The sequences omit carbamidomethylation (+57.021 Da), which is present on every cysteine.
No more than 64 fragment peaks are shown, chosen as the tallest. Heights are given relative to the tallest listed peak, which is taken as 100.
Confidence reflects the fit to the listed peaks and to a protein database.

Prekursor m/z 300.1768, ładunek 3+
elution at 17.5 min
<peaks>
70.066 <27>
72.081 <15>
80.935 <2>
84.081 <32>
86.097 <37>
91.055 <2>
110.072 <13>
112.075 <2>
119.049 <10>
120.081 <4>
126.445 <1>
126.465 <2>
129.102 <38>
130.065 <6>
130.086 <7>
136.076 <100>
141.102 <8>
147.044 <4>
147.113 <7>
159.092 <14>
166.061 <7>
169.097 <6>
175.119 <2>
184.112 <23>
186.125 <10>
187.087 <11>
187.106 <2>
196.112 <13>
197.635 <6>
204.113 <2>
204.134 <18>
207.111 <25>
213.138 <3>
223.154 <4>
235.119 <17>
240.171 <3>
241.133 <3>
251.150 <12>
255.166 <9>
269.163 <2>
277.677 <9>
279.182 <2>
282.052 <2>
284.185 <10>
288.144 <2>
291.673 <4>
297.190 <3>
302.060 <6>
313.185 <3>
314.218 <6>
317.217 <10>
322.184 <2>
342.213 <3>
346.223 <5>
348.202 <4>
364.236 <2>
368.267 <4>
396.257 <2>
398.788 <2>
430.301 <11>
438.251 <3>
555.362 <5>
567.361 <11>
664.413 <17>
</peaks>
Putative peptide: YAPHLLGK
Posterior probability: 99%
Mass error: +1.5 ppm; Bonds covered: 6 of 7; Source protein: non-specific serine/threonine protein kinase (SMACR_02237, A0A8S8ZFS3)
Peak annotations: immonium P at 70.066, immonium K-NH3 at 84.081, immonium L/I at 86.097, immonium H at 110.072, y1-H2O at 129.102, y1-NH3 at 130.086, immonium Y at 136.076, internal-AP-CO at 141.102, y1 at 147.113, internal-AP at 169.097, y2-H2O at 186.125, y2-NH3 at 187.106, y2 at 204.134, a2 at 207.111, internal-HL-CO at 223.154, internal-PH at 235.119, internal-HL at 251.150, y5++ at 284.185, y3 at 317.217, b6++ at 348.202, internal-HLL at 364.236, y4 at 430.301, y5 at 567.361, y6 at 664.413

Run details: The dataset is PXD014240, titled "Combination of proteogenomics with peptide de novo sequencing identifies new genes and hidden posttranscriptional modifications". Taxonomy: Sordaria macrospora. Peptides were generated by digestion with trypsin.